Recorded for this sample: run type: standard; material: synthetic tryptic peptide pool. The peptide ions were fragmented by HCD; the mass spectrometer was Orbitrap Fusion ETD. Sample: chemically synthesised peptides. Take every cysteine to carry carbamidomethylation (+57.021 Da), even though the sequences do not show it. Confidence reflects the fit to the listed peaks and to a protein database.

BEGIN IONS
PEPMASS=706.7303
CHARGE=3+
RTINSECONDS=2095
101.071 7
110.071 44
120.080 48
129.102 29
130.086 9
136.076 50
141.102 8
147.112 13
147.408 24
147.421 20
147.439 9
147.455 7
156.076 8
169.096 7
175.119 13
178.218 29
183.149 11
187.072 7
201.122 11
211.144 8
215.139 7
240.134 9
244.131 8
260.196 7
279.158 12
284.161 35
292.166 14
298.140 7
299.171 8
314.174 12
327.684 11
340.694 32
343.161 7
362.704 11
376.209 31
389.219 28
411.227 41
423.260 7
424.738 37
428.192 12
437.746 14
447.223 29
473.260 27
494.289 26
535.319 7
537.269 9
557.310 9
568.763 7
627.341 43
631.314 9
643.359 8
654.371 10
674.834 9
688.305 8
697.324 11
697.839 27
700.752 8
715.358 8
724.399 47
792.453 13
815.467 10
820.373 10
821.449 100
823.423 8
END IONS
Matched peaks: 147.112 -> y1, 376.209 -> y4, 627.341 -> y7, 314.174 -> y7++, 724.399 -> y8, 362.704 -> y8++, 821.449 -> y9, 411.227 -> y9++, 169.096 -> b2, 557.310 -> b6, 654.371 -> b7, 129.102 -> y1-H2O, 130.086 -> y1-NH3, 201.122 -> y2-NH3, 437.746 -> y10-H2O++, 473.260 -> y11-H2O++, 141.102 -> a2, 240.134 -> AAP internal, 292.166 -> PPP internal, 389.219 -> PPPP internal
Likeliest peptide: APPPPPPPPPPLAAPPPPGASAK [0.90]
Mods: none; Elemental formula: C102H156N24O25; Share of listed intensity explained: 41%; Bonds covered: 8 of 22; Peptide ends: one end was not made by the enzyme; Order not shown by the fragments: A1-P2, P8-A14, P17-G19, A20-A22